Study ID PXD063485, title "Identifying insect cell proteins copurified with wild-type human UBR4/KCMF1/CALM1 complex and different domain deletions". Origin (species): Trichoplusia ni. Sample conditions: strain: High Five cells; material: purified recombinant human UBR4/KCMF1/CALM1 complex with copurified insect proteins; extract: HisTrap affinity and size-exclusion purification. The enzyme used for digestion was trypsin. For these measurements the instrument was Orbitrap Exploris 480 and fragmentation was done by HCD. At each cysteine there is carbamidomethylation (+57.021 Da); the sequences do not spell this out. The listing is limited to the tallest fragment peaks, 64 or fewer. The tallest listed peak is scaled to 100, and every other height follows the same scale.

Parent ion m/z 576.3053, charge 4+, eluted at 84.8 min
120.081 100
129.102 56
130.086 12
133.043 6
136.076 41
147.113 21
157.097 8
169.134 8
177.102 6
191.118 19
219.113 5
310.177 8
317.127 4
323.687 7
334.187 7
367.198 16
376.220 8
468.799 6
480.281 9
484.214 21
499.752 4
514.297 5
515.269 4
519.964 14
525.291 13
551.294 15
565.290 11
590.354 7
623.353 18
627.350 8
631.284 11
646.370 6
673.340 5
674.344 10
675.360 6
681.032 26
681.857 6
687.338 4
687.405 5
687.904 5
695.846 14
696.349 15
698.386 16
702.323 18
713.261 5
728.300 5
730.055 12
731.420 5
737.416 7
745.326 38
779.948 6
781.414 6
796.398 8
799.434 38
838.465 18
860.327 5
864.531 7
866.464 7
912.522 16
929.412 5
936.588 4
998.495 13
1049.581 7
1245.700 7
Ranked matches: {"[+43.0058]-AFPRDDPSKPVHLTAFIGYK": 0.65}
Marked peaks: 120.08 imm(F) | 129.10 y1-H2O | 136.08 imm(Y) | 745.33 b6 | 799.43 y7 | 681.03 y18(3+) | 147.11 y1 | 484.21 internal-PRDD | 191.12 internal-AF-CO | 623.35 y11(2+) | 698.39 y6 | 367.20 y3 | 912.52 y8 | 696.35 b12(2+) 13C | 519.96 y14(3+) | 695.85 b12(2+) | 525.29 y9(2+) | 730.06 y19(3+) | 130.09 y1-NH3 | 480.28 y4 | 627.35 y5 | 310.18 y2 | 1245.70 y11 | 334.19 internal-PVH | 1049.58 y9 | 646.37 internal-PSKPVH | 728.30 b6-NH3 | 929.41 b8 | 687.90 y12(2+) 13C | 687.41 y12(2+) | 219.11 internal-AF | 687.34 b12-NH3(2+) | 515.27 b4